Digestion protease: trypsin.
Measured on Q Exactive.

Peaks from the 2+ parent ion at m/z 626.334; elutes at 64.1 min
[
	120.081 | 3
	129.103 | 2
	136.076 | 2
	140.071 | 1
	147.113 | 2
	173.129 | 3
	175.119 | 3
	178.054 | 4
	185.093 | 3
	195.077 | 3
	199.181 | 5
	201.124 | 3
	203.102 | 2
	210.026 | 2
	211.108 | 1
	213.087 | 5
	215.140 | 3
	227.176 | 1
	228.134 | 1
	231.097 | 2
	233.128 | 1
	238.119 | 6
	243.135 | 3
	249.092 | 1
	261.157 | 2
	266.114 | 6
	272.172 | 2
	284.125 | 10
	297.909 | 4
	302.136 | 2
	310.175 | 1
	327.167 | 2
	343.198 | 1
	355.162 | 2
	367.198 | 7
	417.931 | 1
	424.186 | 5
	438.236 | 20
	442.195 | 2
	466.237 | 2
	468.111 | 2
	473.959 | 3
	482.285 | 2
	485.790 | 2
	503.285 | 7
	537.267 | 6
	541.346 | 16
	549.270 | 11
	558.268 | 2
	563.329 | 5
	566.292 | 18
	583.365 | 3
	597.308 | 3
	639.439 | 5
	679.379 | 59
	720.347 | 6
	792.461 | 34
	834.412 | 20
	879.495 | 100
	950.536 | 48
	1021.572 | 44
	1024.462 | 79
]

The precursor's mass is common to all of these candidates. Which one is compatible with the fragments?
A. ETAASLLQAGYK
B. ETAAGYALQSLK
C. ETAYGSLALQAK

Choice A, ETAASLLQAGYK.

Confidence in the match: 99%
Matched peaks:
- 129.103: y1-H2O
- 136.076: immonium Y
- 147.113: y1
- 173.129: internal SL-CO
- 199.181: internal LL-CO
- 201.124: internal SL
- 203.102: a2
- 213.087: b2-H2O
- 227.176: internal LL
- 231.097: b2
- 284.125: b3-H2O
- 302.136: b3
- 310.175: y2
- 343.198: internal AASL
- 355.162: b4-H2O
- 367.198: y3
- 438.236: y4
- 442.195: b5-H2O
- 549.270: y5-NH3
- 566.292: y5
- 679.379: y6
- 792.461: y7
- 879.495: y8
- 950.536: y9
- 1021.572: y10